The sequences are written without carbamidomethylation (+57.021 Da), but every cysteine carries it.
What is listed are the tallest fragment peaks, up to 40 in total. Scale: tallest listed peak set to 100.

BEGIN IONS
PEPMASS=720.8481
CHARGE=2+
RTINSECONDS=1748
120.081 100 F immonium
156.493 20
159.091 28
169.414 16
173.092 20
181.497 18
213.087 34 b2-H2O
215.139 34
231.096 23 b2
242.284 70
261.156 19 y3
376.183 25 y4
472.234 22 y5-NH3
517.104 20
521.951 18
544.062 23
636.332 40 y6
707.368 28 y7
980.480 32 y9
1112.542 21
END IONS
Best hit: ETVMCLAFIDGGK, 99%
Elemental formula: C62H101N15O20S2 | Monoisotopic mass: 1439.6789 Da | Mass error: +1.9 ppm | Cleavages seen: 6 of 12 | Measured neutral mass: 1439.682 Da

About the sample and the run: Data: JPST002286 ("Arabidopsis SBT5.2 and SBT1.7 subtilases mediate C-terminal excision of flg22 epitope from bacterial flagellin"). The study sought Arabidopsis apoplastic proteases that cleave bacterial flagellin at the C-terminus of the flg22 epitope. Proteins secreted into submerged culture medium were separated by native two-dimensional electrophoresis, active gel pieces were found with a fluorescence-quenching substrate and identified by in-gel digestion proteomics. Flagellin digests made with medium from wild-type and subtilase mutant plants were compared, and the leaf apoplast proteome was compared with the submerged culture medium proteome. Experimental condition: organism: Arabidopsis thaliana; strain: Columbia; material: native 2D gel piece of submerged culture medium; genotype: wild type; medium: B5 liquid medium with 1% sucrose; extract: in-gel Lys-C/trypsin digest. Peptides were produced with trypsin as the protease. Instrument used: Q Exactive. Fragmentation used: HCD.